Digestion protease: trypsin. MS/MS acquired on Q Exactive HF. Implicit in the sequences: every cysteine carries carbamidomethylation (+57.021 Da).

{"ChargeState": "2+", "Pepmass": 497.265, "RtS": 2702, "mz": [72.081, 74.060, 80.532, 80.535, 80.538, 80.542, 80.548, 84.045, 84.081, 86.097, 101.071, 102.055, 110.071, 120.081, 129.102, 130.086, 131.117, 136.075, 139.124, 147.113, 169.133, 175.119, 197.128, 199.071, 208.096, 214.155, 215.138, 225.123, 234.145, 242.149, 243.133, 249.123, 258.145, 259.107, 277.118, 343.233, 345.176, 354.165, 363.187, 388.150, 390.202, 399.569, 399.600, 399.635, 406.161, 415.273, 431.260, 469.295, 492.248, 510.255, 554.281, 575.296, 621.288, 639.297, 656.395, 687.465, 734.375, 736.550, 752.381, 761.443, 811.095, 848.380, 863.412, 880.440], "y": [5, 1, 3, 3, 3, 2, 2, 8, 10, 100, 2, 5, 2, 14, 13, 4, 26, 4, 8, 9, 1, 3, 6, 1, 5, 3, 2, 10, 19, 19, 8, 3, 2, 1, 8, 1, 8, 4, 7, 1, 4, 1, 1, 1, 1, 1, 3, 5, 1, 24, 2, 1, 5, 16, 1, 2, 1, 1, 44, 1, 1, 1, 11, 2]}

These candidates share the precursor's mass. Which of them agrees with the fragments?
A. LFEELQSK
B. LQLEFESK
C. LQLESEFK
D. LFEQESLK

B, LQLEFESK. A count of matched b and y ions gives 4 for A, 8 for B, 6 for C and 3 for D.

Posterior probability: 0.99
Peak identities: Imm-E-H2O at 84.045, Imm-K-NH3 at 84.081, Imm-L/I at 86.097, Imm-Q at 101.071, Imm-E at 102.055, Imm-F at 120.081, y1-H2O at 129.102, y1-NH3 at 130.086, y1 at 147.113, a2 at 214.155, int LE-CO at 215.138, b2-NH3 at 225.123, y2 at 234.145, b2 at 242.149, int LE at 243.133, int EF-CO at 249.123, int EF-H2O at 259.107, int EF at 277.118, y3-H2O at 345.176, y3 at 363.187, int EFE-H2O at 388.150, int LEF at 390.202, int EFE at 406.161, y4-H2O at 492.248, y4 at 510.255, y5-H2O at 621.288, y5 at 639.297, y6-H2O at 734.375, y6 at 752.381, y7-NH3 at 863.412, y7 at 880.440